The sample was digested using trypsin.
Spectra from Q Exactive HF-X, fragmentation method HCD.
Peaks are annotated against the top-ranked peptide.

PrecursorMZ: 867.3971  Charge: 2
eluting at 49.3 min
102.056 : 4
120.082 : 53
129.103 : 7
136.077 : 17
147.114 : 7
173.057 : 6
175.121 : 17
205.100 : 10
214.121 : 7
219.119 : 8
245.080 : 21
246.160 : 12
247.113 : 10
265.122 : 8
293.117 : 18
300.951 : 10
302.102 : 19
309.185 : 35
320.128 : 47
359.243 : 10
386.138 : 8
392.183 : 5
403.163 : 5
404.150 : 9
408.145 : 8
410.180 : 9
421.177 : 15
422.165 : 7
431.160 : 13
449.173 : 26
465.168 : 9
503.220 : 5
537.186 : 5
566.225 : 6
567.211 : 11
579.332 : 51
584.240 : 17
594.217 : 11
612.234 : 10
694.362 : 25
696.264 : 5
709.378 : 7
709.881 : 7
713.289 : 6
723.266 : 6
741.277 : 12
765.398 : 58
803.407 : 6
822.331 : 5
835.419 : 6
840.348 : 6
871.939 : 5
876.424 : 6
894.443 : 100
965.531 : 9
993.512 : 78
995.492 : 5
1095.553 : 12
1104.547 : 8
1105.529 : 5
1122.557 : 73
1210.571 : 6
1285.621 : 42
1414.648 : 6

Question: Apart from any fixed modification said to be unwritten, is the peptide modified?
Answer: No modification to report.

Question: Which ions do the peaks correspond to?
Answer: 894.443 = y8, 993.512 = y9, 1122.557 = y10, 765.398 = y7, 120.082 = Imm-F, 579.332 = y5, 320.128 = b3, 1285.621 = y11, 449.173 = b4, 694.362 = y6, 245.080 = internal DE, 302.102 = internal GDE, 293.117 = internal EY, 136.077 = Imm-Y, 175.121 = y1, 584.240 = a5, 421.177 = a4, 431.160 = b4-H2O, 741.277 = b6, 246.160 = y2, 205.100 = b2, 359.243 = y3, 612.234 = b5, 465.168 = internal GDEY, 1104.547 = y10-H2O, 408.145 = internal DEY, 265.122 = internal EY-CO, 723.266 = b6-H2O, 840.348 = b7, 173.057 = internal GD, 876.424 = y8-H2O, 713.289 = a6, 392.183 = internal YEV, 537.186 = internal DEYE, 1105.529 = y10-NH3, 102.056 = Imm-E

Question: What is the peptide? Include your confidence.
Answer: FGDEYEVEADGYLAR
Conf.: 99%

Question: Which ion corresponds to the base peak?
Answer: The peak at m/z 894.443 is the ion y8, which here means the last 8 residues (EADGYLAR), charge 1+.

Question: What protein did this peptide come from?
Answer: Peptide deformylase (def, A0AAW9JU44, Carnobacterium maltaromaticum), residues 114 to 128.